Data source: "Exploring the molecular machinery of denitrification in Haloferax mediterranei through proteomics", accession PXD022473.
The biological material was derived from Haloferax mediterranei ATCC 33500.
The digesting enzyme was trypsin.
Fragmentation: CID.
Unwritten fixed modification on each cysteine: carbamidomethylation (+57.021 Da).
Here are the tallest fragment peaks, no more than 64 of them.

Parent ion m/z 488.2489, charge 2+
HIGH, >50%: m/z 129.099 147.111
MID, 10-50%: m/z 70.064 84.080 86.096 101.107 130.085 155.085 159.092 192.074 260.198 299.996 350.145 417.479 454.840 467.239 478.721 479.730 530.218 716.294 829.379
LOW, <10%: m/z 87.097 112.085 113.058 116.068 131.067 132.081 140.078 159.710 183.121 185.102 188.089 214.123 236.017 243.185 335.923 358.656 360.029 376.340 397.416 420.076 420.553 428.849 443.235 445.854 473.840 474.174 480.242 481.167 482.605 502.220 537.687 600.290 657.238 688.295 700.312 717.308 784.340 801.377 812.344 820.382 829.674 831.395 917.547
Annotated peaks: 84.080 = K-NH3 immonium, 86.096 = L/I immonium, 101.107 = K immonium, 112.085 = R-NH3 immonium, 130.085 = y(1)-NH3+, 147.111 = y(1)+, 159.092 = W immonium, 260.198 = y(2)+, 350.145 = b(5)-NH3++, 358.656 = b(5)++, 479.730 = prec-NH3++, 502.220 = a(4)+, 530.218 = b(4)+, 716.294 = b(5)+, 801.377 = y(6)-H2O+, 812.344 = b(6)-NH3+, 829.379 = b(6)+
Ranked matches:
  RDEEWLK: 75%
Observed mass: 974.483 Da